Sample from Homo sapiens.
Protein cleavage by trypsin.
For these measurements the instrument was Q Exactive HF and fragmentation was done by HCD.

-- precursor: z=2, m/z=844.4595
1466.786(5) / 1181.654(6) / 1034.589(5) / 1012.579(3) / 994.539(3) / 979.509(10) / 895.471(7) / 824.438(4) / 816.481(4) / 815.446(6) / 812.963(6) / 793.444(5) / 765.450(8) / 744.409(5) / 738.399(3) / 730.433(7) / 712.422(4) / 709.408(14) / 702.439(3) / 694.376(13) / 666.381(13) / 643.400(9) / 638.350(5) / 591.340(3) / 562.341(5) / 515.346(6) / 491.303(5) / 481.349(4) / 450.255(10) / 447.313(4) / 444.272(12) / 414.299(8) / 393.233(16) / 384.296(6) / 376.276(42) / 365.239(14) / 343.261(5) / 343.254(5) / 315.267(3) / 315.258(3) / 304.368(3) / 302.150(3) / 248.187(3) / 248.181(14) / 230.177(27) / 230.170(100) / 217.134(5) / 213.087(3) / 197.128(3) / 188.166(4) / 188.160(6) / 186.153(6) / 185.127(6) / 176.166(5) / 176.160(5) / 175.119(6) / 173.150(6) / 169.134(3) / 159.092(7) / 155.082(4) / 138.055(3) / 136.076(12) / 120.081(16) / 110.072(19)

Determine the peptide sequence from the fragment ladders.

The precursor sits at m/z 844.4595 with charge 2+, so the neutral mass is 1686.904 Da.

y ladder (C-terminus first), start = water + proton (19.018):
y1 376.276: +357.258 = K(+229.16)
y2 491.303: +115.027 = D
y3 562.341: +71.038 = A
y4 709.408: +147.067 = F
y5 824.438: +115.030 = D
y6 895.471: +71.033 = A
y7 994.539: +99.068 = V
Difference between MH+ and the last y ion: 693.37 = a stretch of undetermined residues

b ladder, starting at 1.007 for a proton, read from the N-terminus:
b1 393.233: +392.226 = Y with the terminal +229.16
b2 450.255: +57.022 = G
b4 694.376: +244.121 = a gap that may be F + P, or L/I + M (this step gives no order)
b5 793.444: +99.068 = V
b? 979.509: +186.065 = a gap that may be W, or A + D, or E + G (this step gives no order)

From these steps alone: [+229.1629]-YG<244.121>VADFADK[+229.1629].

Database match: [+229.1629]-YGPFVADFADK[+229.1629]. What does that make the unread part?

PF accounts for the 244.121 gap (calc. 244.121).
Peptide mass: 1686.902 Da (calculated).

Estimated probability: 99%
Ions assigned: 230.170 tag ion, 376.276 y1, 393.233 b1, 120.081 imm F, 709.408 y4, 365.239 a1, 694.376 b4, 666.381 a4, 136.076 imm Y, 979.509 b7, 450.255 b2, 765.450 a5, 895.471 y6, 793.444 b5, 491.303 y2, 562.341 y3, 824.438 y5, 302.150 internal GPF, 994.539 y7